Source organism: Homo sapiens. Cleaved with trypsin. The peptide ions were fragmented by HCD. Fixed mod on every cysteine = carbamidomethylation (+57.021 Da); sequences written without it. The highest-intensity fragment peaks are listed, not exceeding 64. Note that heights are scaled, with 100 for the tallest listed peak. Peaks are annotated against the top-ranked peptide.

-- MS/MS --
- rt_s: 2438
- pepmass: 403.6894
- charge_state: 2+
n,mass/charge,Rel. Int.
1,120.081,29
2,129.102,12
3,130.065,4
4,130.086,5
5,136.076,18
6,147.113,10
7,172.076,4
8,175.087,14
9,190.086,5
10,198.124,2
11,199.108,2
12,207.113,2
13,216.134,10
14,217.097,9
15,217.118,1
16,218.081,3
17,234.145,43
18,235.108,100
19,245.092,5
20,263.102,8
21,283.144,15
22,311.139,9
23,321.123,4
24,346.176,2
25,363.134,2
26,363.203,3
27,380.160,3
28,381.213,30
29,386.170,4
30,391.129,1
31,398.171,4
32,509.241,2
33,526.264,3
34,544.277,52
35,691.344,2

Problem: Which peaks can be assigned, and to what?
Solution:
* 147.113 = y1 +K
* 234.145 = y2 +S
* 381.213 = y3 +F
* 544.277 = y4 +Y
* 691.344 = y5 +F
* 346.176 = y5 2+
* 263.102 = b2 +DF
* 129.102 = y1-H2O
* 130.086 = y1-NH3
* 216.134 = y2-H2O
* 217.118 = y2-NH3
* 363.203 = y3-H2O
* 526.264 = y4-H2O
* 245.092 = b2-H2O
* 235.108 = a2
* 398.171 = a3
* 283.144 = internal FY-CO
* 311.139 = internal FY
* 120.081 = immonium F
* 136.076 = immonium Y

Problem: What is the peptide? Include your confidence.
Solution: DFYFSK 0.99